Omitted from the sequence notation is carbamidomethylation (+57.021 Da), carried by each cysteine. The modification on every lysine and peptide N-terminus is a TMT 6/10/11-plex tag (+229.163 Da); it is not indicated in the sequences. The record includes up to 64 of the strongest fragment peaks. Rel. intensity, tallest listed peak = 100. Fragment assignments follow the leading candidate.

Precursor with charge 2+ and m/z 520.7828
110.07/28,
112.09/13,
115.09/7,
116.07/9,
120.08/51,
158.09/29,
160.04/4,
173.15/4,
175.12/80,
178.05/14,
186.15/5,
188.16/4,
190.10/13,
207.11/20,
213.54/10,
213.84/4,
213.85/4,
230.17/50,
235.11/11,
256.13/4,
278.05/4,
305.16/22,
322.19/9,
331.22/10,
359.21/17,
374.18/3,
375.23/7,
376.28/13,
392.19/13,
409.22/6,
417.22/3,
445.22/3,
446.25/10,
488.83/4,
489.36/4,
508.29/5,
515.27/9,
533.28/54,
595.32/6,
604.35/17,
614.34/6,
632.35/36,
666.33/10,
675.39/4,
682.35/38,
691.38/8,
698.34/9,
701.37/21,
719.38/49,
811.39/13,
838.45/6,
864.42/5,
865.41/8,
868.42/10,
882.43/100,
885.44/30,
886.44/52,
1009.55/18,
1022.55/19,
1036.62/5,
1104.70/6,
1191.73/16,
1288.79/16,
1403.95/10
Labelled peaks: y1 (175.12) | y2 (322.19) | y3 (409.22) | y4 (508.29) | y5 (595.32) | y6 (682.35) | b1 (359.21) | b2 (446.25) | b3 (533.28) | b4 (632.35) | b5 (719.38) | y1-NH3 (158.09) | y2-NH3 (305.16) | y3-NH3 (392.19) | b3-H2O (515.27) | b4-H2O (614.34) | b5-H2O (701.37) | a1 (331.22) | a4 (604.35) | a5 (691.38) | int SF-CO (207.11) | int SF (235.11) | immonium R-NH3 (112.09) | immonium F (120.08) | tag ion (230.17)
Peptide matches:
1. Q[Deamidated]SSVSFR (prob. 99%)
Bond coverage: 6 of 6
Protein's organism: Homo sapiens
Measured neutral mass: 1039.551 Da
Stretches of unproven order: none

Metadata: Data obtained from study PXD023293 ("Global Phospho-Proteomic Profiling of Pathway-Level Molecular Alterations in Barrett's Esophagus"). Sample organism: Homo sapiens. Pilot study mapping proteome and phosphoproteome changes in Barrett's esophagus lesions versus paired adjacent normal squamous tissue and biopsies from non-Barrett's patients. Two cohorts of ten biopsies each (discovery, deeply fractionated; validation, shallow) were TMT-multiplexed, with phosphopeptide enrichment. Sample conditions: material: esophageal biopsy; multiplexed: Barrett's esophagus, paired adjacent normal and non-Barrett's control biopsies. Digestion protease: trypsin. Recorded on Q Exactive HF-X. The peak lists were processed by MaxQuant, which moves fragments of known charge to their 1+ m/z.